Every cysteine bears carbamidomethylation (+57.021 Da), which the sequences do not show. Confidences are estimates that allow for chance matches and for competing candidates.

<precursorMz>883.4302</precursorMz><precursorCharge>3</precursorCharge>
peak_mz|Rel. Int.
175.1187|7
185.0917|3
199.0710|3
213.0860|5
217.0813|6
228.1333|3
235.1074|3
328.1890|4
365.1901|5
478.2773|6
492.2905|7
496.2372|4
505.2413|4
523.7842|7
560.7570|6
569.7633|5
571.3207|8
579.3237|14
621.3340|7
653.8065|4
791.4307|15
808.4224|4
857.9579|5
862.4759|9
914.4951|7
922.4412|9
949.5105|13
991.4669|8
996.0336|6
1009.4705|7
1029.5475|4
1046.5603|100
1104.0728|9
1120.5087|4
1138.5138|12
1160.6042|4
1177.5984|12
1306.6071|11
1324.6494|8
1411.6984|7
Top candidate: GGLHITPDMSEVSFMPSAGIEFVAR, probability 99%
Mass error: -3.3 ppm
Cleavages seen: 16 of 24
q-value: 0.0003
Measured neutral mass: 2647.269 Da
Stretches of unproven order: G1-L3, P7-M9, S13-F14, G19-I20, F22-A24
Explained peaks: 175.12 = y1 | 185.09 = int. PS | 199.07 = int. SE-H2O | 213.09 = int. PD | 217.08 = int. SE | 228.13 = b3 | 235.11 = int. SF | 365.19 = b4 | 478.28 = b5 | 492.29 = y4 | 496.24 = b10-H2O++ | 505.24 = b10++ | 523.78 = y10++ | 560.76 = b11-H2O++ | 569.76 = b11++ | 579.32 = b6 | 621.33 = y5 | 653.81 = b13-H2O++ | 791.43 = y7 | 862.48 = y8 | 922.44 = b9 | 949.51 = y9 | 991.47 = b10-H2O | 1009.47 = b10 | 1046.56 = y10 | 1120.51 = b11-H2O | 1138.51 = b11 | 1177.60 = y11 | 1306.61 = b13-H2O | 1324.65 = p++ | 1411.70 = y13

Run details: The analysed material came from Salmo salar. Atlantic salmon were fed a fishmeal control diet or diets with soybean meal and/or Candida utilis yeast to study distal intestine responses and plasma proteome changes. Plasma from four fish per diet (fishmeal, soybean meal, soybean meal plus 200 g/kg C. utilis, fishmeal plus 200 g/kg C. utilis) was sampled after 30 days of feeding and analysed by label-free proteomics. The sample: material: blood plasma. Cleaved with trypsin. Recorded on Q Exactive.